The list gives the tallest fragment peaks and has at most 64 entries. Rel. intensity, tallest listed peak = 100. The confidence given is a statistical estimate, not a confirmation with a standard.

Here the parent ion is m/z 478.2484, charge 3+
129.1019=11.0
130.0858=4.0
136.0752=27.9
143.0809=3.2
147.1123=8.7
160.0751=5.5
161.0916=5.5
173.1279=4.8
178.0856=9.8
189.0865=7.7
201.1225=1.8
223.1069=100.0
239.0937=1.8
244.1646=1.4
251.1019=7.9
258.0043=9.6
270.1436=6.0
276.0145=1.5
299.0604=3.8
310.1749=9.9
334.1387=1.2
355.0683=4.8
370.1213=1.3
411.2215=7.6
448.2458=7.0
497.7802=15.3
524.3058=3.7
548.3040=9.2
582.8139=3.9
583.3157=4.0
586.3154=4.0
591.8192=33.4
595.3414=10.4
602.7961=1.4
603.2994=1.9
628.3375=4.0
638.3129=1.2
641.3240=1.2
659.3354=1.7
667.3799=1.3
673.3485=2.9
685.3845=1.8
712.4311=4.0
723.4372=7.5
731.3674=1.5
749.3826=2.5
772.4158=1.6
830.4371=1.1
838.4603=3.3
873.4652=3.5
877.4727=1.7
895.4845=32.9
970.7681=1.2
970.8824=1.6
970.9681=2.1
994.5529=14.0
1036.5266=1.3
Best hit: SYSTVGDKALTYK
Estimated probability: 99%
Modifications: none | Chemical formula: C64H101N15O22 | Theoretical neutral mass: 1431.7246 Da | Precursor mass error: -0.8 ppm | Intensity explained: 80% | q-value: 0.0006 | Measured neutral mass: 1431.723 Da
Fragment assignments:
ion	m/z
y1+	147.1123
y2+	310.1749
y3+	411.2215
y4+	524.3058
y5+	595.3414
y6+	723.4372
y7+	838.4603
y8+	895.4845
y8++	448.2458
y9+	994.5529
y9++	497.7802
y10++	548.3040
y11++	591.8192
y12++	673.3485
b2+	251.1019
y1-H2O+	129.1019
y1-NH3+	130.0858
y8-H2O+	877.4727
y11-H2O++	582.8139
a2+	223.1069
ST-CO internal	161.0916
TV-CO internal	173.1279
ST internal	189.0865
TV internal	201.1225
Y immonium	136.0752
y11-H2O++ 13C	583.3157

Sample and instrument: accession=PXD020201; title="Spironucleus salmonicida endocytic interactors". Organism(s): Spironucleus salmonicida. Digestion: trypsin. Spectrometer: Orbitrap Fusion Lumos.